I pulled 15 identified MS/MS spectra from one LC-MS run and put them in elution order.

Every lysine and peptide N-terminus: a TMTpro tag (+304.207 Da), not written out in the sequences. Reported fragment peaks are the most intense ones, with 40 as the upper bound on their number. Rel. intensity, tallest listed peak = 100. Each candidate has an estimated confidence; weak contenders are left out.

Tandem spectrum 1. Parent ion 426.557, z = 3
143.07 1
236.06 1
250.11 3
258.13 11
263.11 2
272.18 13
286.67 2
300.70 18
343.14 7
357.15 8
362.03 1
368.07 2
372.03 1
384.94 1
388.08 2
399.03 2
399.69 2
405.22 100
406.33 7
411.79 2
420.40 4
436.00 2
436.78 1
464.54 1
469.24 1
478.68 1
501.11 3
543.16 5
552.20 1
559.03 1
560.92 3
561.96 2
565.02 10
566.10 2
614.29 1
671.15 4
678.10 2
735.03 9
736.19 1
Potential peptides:
#1 THGLENM(ox)R (0.99)
Neutral mass: 1276.649 Da
Ion assignments: b3++ (300.70), b2++ (272.18), y4 (565.02), y6 (735.03), b4++ (357.15), b2 (543.16), prec-H2O+++ (420.40), y5 (678.10), y3 (436.00), y6++ (368.07), y4 iso1 (566.10), y6 iso1 (736.19)

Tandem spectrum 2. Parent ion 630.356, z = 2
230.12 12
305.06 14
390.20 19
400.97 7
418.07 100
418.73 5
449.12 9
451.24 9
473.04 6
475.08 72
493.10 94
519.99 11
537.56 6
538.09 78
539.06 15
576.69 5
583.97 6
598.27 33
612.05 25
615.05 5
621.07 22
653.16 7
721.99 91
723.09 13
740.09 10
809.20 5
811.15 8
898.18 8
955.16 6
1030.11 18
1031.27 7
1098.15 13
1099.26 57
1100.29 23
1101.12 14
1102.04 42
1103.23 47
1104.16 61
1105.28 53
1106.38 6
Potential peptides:
#1 GSASDSK (0.99)
Neutral mass: 1258.697 Da
Ion assignments: b5 (721.99), y2 (538.09), prec-H2O++ (621.07), y2 iso1 (539.06), b5 iso1 (723.09), b3 (519.99), y4 (740.09), b2 (449.12), y1 (451.24), y6 (898.18), y5 (811.15), y3 (653.16), b6 (809.20)

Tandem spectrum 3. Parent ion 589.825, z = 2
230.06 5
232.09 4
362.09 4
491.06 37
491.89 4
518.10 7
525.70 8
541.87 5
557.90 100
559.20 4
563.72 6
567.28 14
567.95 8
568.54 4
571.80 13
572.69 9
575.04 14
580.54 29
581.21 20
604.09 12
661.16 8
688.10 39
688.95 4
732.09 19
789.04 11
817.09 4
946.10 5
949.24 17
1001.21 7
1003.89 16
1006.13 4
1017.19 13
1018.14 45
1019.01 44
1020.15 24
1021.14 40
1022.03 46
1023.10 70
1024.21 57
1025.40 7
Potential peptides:
#1 GEIGAGTNR (0.99)
Neutral mass: 1177.635 Da
Ion assignments: y7 (688.10), b2 (491.06), prec-H2O++ (580.54), b5 (732.09), y6 (575.04), b3 (604.09), b4 (661.16), y5 (518.10), b2 iso1 (491.89), y8 (817.09), b1 (362.09), y7 iso1 (688.95)

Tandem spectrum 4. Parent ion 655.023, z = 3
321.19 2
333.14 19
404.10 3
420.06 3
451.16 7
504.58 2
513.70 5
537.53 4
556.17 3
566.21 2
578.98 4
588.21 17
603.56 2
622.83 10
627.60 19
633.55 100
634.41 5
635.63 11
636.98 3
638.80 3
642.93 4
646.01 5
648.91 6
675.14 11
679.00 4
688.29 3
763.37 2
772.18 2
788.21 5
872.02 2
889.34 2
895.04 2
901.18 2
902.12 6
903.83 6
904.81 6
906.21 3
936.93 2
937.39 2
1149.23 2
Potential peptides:
#1 DQM(ox)IEHTISHK (0.99)
Neutral mass: 1962.047 Da
Ion assignments: y2 (588.21), b8-H2O++ (635.63), y3 (675.14), y1 (451.16), y6++ (513.70), y4 (788.21), b6++ (537.53), b9++ (688.29), b1 (420.06), y5 (889.34), y10++ (772.18), b5 (937.39)

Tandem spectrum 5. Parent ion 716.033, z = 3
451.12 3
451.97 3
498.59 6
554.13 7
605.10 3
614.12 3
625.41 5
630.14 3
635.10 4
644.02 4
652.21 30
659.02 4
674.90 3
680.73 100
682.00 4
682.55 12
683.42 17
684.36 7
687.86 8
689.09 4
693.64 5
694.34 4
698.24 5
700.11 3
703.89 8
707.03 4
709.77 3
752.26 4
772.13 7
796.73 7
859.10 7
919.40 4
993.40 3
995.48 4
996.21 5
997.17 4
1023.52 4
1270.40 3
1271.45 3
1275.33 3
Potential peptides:
#1 DGVLTESGSHSFAPGAGPR (0.90)
Neutral mass: 2145.077 Da
Ion assignments: b11++ (687.86), y6 (554.13), y9 (859.10), b13++ (796.73), y10++ (498.59), y10 (996.21), b6 (919.40), y10 iso1 (997.17), b10++ (644.02), y13++ (614.12)

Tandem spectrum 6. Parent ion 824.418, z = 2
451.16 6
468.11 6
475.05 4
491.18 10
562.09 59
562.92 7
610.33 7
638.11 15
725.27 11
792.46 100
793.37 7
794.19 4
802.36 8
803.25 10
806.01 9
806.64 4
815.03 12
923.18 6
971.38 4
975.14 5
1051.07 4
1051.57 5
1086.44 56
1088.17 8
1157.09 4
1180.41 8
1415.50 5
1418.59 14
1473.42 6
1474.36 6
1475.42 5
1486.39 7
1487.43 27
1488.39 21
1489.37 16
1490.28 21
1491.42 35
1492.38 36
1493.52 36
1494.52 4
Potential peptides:
#1 GEAYFVDSNSVR (0.99)
Neutral mass: 1646.821 Da
Ion assignments: y5 or b3 (562.09), y9 (1086.44), prec-H2O++ (815.03), b4 (725.27), b2 (491.18), b6 (971.38), y4 (475.05)

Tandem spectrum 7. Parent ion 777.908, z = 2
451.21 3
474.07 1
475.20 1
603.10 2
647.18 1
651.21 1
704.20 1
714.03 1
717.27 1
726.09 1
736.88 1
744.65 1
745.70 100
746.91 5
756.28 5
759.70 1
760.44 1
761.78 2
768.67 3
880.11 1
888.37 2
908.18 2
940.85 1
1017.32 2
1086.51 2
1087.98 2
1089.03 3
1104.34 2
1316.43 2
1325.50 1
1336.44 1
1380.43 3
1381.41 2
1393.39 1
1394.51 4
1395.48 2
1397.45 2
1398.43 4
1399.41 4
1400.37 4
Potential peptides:
#1 GIQTALEM(ox)TDR (0.90)
Neutral mass: 1553.801 Da
Ion assignments: b10 (1380.43), prec-H2O++ (768.67), b7 (1017.32), b10 iso1 (1381.41)

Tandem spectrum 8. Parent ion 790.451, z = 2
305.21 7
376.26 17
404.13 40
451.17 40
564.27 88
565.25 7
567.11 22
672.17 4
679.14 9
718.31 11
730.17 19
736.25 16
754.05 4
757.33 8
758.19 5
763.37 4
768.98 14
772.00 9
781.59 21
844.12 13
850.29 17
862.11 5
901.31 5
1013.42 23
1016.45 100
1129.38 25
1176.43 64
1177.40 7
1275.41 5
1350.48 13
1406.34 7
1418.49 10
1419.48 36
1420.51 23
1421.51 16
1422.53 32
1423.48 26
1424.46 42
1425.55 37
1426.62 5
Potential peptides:
#1 VYYNGDIK (0.99)
Neutral mass: 1578.887 Da
Ion assignments: b6 (1016.45), y2 (564.27), y7 (1176.43), y1 (451.17), b1 (404.13), b7 (1129.38), y6 (1013.42), b2 (567.11), prec-H2O++ (781.59), b3 (730.17), a1 (376.26), y5 (850.29), y4 (736.25), y4-H2O (718.31), y3 (679.14), y7 iso1 (1177.40), y2 iso1 (565.25), b5 (901.31)

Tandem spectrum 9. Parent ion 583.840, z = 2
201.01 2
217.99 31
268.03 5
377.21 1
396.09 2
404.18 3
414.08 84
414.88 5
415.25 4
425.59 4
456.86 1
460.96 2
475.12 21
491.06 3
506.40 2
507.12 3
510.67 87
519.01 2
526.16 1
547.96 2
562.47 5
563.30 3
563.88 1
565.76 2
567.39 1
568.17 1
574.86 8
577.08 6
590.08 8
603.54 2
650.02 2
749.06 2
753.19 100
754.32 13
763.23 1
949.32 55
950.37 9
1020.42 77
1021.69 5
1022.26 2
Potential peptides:
#1 VSVYPVAQ (0.99)
Neutral mass: 1165.665 Da
Ion assignments: b4 (753.19), y4 (414.08), b7 (1020.42), b6 (949.32), y2 (217.99), b4 iso1 (754.32), b6 iso1 (950.37), prec-H2O++ (574.86), b3 (590.08), y5 (577.08), b2 (491.06), b1 (404.18), y4-H2O (396.09)

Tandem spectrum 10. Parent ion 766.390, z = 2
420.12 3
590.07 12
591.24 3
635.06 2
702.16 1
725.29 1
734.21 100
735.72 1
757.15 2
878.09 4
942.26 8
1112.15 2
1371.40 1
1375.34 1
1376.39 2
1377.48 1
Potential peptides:
#1 DM(ox)FIDIGASSR (0.90)
Neutral mass: 1530.765 Da
Ion assignments: y6 (590.07), b5 (942.26), y6 iso1 (591.24)

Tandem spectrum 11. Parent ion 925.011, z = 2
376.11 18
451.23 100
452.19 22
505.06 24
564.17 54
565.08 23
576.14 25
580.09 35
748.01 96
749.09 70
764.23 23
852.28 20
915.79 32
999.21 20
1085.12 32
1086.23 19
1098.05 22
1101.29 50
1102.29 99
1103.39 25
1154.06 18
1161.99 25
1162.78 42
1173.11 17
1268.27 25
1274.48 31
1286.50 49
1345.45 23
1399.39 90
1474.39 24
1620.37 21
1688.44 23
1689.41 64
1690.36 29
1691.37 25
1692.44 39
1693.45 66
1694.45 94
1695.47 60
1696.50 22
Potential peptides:
#1 AEAGDSYSSILK (0.99)
Neutral mass: 1848.007 Da
Ion assignments: y1 (451.23), b5 (748.01), y2 (564.17), y7 (1101.29), b8 (1085.12), prec-H2O++ (915.79), b3 (576.14), b2 (505.06), y2 iso1 (565.08), y4 (764.23), y1 iso1 (452.19), b8 iso1 (1086.23), b1 (376.11)

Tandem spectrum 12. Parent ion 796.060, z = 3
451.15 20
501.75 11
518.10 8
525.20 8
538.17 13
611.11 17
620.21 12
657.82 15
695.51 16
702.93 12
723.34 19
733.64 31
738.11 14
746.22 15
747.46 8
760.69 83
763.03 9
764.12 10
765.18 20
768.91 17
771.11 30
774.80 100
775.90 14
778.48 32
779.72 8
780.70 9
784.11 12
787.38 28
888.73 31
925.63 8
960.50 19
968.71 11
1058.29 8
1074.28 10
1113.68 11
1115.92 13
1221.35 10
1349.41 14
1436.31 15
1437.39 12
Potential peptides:
#1 WNLHM(ox)IDEETGEPIEPR (0.90)
Neutral mass: 2385.158 Da
Ion assignments: b12++ (888.73), y6-NH3 (723.34), y5 (611.11), b5++ (501.75), b15++ (1058.29)

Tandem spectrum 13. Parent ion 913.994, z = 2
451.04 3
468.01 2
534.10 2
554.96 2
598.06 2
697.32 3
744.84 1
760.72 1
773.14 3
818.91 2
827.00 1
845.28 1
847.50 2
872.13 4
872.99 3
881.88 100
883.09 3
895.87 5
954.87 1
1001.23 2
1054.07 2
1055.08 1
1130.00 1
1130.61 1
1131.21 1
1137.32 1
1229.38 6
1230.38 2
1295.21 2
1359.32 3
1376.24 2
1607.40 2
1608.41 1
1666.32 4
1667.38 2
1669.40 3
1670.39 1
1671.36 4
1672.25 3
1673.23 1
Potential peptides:
#1 YSAFVEEVM(ox)K (0.90)
Neutral mass: 1825.973 Da
Ion assignments: b8 (1229.38), b5 (872.13), b4 (773.14), y1 (451.04), y3 (697.32), b2 (554.96), b6 (1001.23), b8 iso1 (1230.38)

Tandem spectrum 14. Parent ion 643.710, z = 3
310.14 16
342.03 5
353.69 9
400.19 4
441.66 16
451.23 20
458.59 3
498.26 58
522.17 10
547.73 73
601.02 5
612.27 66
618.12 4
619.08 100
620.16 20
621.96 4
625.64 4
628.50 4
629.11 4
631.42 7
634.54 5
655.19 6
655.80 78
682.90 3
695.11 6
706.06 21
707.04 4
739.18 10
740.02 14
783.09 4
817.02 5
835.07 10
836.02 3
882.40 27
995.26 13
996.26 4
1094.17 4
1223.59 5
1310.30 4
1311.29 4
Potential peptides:
#1 SDYLVIVESPAK (0.99)
Neutral mass: 1928.108 Da
Ion assignments: y3 (619.08), b9++ (655.80), b7++ (547.73), b8++ (612.27), b6++ (498.26), b5 (882.40), y4 (706.06), y1 (451.23), y3 iso1 (620.16), b5++ (441.66), y3++ (310.14), b11++ (740.02), b6 (995.26), y2 (522.17), y5 (835.07), y4++ (353.69), b10-H2O++ (695.11), b8 (1223.59), b4 (783.09), b9 (1310.30), y4 iso1 (707.04), b9 iso1 (1311.29), b6 iso1 (996.26), y5 iso1 (836.02), y6-H2O++ (458.59)

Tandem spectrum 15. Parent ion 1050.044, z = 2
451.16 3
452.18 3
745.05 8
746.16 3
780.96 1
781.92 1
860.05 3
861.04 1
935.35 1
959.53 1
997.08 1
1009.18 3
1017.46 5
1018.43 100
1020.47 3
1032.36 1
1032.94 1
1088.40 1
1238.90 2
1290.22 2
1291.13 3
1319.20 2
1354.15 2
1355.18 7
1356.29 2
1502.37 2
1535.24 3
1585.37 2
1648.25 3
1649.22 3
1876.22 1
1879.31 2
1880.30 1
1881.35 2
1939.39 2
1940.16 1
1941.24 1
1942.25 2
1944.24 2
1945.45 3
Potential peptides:
#1 M(ox)ISETEEVDFFK (0.90)
Neutral mass: 2098.073 Da
Ion assignments: y3 (745.05), y1 (451.16), y3 iso1 (746.16), y5 (959.53)

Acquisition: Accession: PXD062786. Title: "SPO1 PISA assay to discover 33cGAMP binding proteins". The sample material stems from Bacillus phage SPO1. Experimental condition: material: phage-infected cell lysate; extract: soluble protein after heat treatment (PISA); multiplexed conditions: buffer control, 3′3′-cGAMP 200 µM, 3′3′-cGG 200 µM; heat gradient 48–58 °C. The digest was prepared with trypsin. Data were collected with CID fragmentation on Orbitrap Eclipse. MS2 resolution: low (0.5 m/z tolerance).